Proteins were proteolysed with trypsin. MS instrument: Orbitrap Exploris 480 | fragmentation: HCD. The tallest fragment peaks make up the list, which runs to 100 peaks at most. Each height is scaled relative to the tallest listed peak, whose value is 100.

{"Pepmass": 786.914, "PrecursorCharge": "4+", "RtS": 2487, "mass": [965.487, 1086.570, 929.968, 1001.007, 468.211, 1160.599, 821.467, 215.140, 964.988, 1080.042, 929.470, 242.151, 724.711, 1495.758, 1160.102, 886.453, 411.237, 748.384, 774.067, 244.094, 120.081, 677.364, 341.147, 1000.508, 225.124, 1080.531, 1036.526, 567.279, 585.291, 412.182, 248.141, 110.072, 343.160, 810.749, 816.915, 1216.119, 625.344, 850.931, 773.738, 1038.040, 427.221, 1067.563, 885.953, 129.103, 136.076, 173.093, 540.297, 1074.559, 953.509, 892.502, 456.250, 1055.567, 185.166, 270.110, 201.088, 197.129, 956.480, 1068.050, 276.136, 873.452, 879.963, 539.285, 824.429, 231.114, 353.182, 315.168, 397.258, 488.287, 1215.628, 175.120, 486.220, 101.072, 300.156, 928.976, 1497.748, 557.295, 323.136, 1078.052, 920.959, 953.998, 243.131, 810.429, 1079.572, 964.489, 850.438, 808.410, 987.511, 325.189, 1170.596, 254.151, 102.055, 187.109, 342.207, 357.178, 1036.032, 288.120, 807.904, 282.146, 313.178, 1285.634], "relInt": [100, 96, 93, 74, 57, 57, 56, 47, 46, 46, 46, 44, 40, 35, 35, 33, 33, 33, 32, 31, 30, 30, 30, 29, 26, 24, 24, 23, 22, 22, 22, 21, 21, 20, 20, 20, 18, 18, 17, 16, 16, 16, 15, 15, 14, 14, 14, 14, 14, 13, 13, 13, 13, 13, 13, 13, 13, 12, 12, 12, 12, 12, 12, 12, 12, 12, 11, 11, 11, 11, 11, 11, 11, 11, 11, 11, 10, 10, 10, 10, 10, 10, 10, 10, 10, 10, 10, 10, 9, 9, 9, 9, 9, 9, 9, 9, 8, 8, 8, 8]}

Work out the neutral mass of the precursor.
By the relation M = (m/z − 1.00728) × 4, M is 3143.627 Da.

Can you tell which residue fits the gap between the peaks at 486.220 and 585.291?
A gap of 99.071 fits valine (V), residue mass 99.068.

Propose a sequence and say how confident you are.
{"ELGADVIQFPTIDIHPLDDYAPVHEAIR": "99%"}

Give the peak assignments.
175.120: y(1), 488.287: y(4), 625.344: y(5), 313.178: y(5)²⁺, 821.467: y(7), 411.237: y(7)²⁺, 892.502: y(8), 1055.567: y(9), 1170.596: y(10), 1285.634: y(11), 1495.758: y(13), 748.384: y(13)²⁺, 816.915: y(14)²⁺, 873.452: y(15)²⁺, 987.511: y(17)²⁺, 1038.040: y(18)²⁺, 1086.570: y(19)²⁺, 724.711: y(19)³⁺, 1160.102: y(20)²⁺, 773.738: y(20)³⁺, 243.131: b(2), 300.156: b(3), 486.220: b(5), 585.291: b(6), 886.453: b(24)³⁺, 929.470: b(25)³⁺, 807.904: y(14)-H2O²⁺, 1078.052: y(19)-NH3²⁺, 1215.628: y(21)-NH3²⁺, 225.124: b(2)-H2O, 282.146: b(3)-H2O, 353.182: b(4)-H2O, 468.211: b(5)-H2O, 567.279: b(6)-H2O, 808.410: b(8)-H2O, 956.480: b(9)-NH3, 1036.526: b(19)-H2O²⁺, 102.055: a(1), 215.140: a(2), 557.295: a(6), 173.093: int EA-CO, 197.129: int PV, 201.088: int EA, 242.151: int IQ, 244.094: int GAD, 248.141: int QF-CO, 276.136: int QF, 342.207: int IDI, 357.178: int LGAD, 427.221: int PTID, 456.250: int DVIQ, 677.364: int PTIDIH, 101.072: Imm-Q, 110.072: Imm-H, 120.081: Imm-F, 136.076: Imm-Y, 774.067: y(20)³⁺ 13C, 1160.599: y(20)²⁺ 13C

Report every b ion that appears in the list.
b2, b3, b5, b6, b24 and b25.